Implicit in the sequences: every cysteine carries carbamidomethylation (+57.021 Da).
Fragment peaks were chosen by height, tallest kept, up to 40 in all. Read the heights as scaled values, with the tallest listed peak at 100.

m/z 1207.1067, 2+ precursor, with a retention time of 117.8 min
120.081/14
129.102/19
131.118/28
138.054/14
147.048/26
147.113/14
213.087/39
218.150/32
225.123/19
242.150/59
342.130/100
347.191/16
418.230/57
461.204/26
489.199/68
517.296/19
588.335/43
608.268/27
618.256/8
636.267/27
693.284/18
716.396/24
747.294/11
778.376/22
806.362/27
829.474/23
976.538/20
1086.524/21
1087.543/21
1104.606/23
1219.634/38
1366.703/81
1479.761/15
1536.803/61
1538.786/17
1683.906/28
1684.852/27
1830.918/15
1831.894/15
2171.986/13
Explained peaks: y1 +K at 147.11, y2 +A at 218.15, y3 +E at 347.19, y4 +A at 418.23, y5 +V at 517.30, y6 +A at 588.34, y7 +Q at 716.40, y8 +L at 829.47, y9 +F at 976.54, y10 +Q at 1104.61, y11 +D at 1219.63, y12 +F at 1366.70, y13 +I at 1479.76, y14 +G at 1536.80, y15 +F at 1683.91, y16 +F at 1830.92, y19 2+ +PDE at 1086.52, b2 +IQ at 242.15, y1-H2O at 129.10, b2-NH3 at 225.12, int(PD) at 213.09, int(PDE) at 342.13, int(PDEF) at 489.20, int(PDEFF) at 636.27, int(PDEFFG) at 693.28, F immonium at 120.08
Best hit: IQPDEFFGIFDQFLQAVAEAK
Confidence in the match: confident
Modifications: none | Chemical formula: C114H165N25O33 | Calculated monoisotopic mass: 2412.2002 Da | Share of listed intensity explained: 76% | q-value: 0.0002 | Observed mass: 2412.199 Da

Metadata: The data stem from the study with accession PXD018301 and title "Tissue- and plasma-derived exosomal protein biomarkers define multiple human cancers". Organisms in this study: Homo sapiens and Mus musculus. Experimental condition: strain: 4T1 (breast cancer cell line); material: exosomes from cell culture supernatant; extract: sequential ultracentrifugation, tryptic digest. The digest was prepared with trypsin. The data were collected using HCD fragmentation.